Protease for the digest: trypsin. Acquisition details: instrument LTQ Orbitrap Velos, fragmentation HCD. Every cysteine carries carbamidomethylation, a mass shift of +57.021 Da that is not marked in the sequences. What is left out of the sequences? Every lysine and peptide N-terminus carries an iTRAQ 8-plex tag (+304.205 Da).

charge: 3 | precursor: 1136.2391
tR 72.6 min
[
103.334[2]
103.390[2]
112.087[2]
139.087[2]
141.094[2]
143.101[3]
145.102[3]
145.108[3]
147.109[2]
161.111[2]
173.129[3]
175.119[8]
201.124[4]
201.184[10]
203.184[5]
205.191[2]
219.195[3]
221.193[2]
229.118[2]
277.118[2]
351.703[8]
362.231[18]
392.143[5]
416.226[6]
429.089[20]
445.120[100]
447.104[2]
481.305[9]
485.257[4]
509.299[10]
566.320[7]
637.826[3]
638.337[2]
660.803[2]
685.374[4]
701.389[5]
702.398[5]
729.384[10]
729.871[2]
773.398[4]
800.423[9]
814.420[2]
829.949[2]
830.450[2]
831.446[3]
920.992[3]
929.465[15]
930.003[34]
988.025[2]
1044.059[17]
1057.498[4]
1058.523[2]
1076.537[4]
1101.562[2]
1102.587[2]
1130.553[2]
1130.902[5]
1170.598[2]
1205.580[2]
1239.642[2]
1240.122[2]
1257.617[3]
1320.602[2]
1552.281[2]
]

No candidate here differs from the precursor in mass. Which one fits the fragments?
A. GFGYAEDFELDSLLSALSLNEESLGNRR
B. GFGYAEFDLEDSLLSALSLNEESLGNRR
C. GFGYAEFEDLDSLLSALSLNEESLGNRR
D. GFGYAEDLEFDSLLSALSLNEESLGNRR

GFGYAEFEDLDSLLSALSLNEESLGNRR, option C. How many b and y ions match? 19 for A, 18 for B, 22 for C and 17 for D.

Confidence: 0.99
Fragment assignments: 930.003 is y17^2, 362.231 is b1, 1044.059 is y19^2, 929.465 is b6, 729.384 is b4, 509.299 is b2, 481.305 is a2, 800.423 is b5, 351.703 is y6^2, 175.119 is y1, 566.320 is b3, 416.226 is y7^2, 702.398 is y6, 701.389 is a4, 1130.902 is prec-NH3^3 iso1, 392.143 is FED internal, 1076.537 is b7, 685.374 is y6-NH3, 485.257 is y4-NH3, 201.124 is SL internal, 773.398 is y14^2, 1057.498 is y9-NH3, 920.992 is y17-H2O^2, 1257.617 is y11-NH3, 831.446 is y7, 637.826 is y11^2, 173.129 is SL-CO internal, 1320.602 is b9, 1130.553 is prec-NH3^3, 277.118 is EF internal, 814.420 is y7-NH3, 830.450 is y15^2 iso1, 112.087 is immonium R-NH3, 1205.580 is b8, 1170.598 is y10-NH3, 1101.562 is y20^2, 1239.642 is y22^2, 229.118 is DL internal, 829.949 is y15^2, 729.871 is y13^2, 638.337 is y11^2 iso1, 1058.523 is b7-H2O